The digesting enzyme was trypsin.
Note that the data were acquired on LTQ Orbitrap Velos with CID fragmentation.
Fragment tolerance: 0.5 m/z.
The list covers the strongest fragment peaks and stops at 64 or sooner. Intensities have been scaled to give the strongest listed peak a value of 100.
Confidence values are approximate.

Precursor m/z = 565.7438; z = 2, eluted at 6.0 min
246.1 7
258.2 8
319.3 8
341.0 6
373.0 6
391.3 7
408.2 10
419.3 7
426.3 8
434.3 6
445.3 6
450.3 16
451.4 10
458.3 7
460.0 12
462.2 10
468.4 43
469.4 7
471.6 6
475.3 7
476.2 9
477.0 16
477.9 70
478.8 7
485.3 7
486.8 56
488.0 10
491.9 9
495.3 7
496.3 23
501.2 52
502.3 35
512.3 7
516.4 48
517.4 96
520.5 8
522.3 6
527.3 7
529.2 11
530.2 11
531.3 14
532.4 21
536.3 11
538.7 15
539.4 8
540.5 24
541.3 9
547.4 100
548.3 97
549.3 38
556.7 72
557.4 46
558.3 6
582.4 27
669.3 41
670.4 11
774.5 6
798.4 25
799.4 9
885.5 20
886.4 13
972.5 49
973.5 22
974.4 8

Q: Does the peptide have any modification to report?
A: No.

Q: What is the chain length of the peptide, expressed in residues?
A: It has 12 residues.

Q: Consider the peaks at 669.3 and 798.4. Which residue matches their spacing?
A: The observed gap, 129.1, agrees with the residue mass of glutamate (E), 129.0.

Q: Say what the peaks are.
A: 408.2 [y4], 495.3 [y5 +S], 582.4 [y6 +S], 669.3 [y7 +S], 798.4 [y8 +E], 885.5 [y9 +S], 972.5 [y10 +S], 486.8 [y10++], 522.3 [y11++ +A], 246.1 [b3 +SAS], 462.2 [b5 +SE], 531.3 [b6-H2O], 556.7 [p-H2O++], 670.4 [y7 isotope], 799.4 [y8 isotope], 886.4 [y9 isotope], 973.5 [y10 isotope]

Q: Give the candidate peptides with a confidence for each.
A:
- SASSESSSSSSK - very high, 99%

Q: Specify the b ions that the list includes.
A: b3 and b5.